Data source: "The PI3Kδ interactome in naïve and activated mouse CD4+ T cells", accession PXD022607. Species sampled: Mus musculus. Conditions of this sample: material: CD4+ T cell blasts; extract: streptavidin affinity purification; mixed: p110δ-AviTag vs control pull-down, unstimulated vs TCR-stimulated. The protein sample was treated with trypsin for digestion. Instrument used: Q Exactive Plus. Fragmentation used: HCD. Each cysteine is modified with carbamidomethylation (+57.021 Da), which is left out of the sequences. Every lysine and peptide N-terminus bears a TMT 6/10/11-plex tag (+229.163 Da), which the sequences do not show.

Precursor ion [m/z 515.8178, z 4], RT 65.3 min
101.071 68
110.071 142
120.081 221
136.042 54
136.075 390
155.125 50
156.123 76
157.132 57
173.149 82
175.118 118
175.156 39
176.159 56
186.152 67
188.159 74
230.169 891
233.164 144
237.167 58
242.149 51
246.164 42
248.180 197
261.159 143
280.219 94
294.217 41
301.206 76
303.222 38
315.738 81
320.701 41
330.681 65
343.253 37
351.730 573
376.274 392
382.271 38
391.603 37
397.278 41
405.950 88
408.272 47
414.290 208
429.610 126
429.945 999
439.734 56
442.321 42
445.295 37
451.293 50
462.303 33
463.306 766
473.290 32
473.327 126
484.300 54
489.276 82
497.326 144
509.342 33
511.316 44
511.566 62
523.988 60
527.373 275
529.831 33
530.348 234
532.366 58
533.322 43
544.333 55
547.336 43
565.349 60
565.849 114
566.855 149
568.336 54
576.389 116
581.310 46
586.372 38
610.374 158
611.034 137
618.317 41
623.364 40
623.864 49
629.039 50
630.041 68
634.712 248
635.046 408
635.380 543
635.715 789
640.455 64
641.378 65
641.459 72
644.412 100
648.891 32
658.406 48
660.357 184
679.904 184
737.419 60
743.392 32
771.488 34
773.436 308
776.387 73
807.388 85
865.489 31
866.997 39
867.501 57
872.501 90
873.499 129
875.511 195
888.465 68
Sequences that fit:
1. KDLKDYFSK 99%
Mods: only the fixed ones; Chemical formula: C85[13C]16H162N16[15N]4O24; Calculated mass: 2059.2489 Da; Intensity explained: 42%; Bond coverage: 8 of 8; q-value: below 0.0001; Protein match: Heterogeneous nuclear ribonucleoprotein D0 (Hnrnpd, Q60668); Neutral mass: 2059.242 Da
Identified fragments:
* 376.274 = y(1)
* 463.306 = y(2)
* 610.374 = y(3)
* 773.436 = y(4)
* 888.465 = y(5)
* 623.364 = y(6)^2+
* 679.904 = y(7)^2+
* 737.419 = y(8)^2+
* 294.217 = b(1)^2+
* 351.730 = b(2)^2+
* 408.272 = b(3)^2+
* 391.603 = b(4)^3+
* 644.412 = b(5)^2+
* 429.945 = b(5)^3+
* 484.300 = b(6)^3+
* 533.322 = b(7)^3+
* 445.295 = y(2)-H2O
* 511.316 = precursor-H2O^4+
* 511.566 = precursor-NH3^4+
* 586.372 = DLK internal
* 120.081 = imm. F
* 136.075 = imm. Y
* 230.169 = whole tag
* 623.864 = y(6)^2+ isotope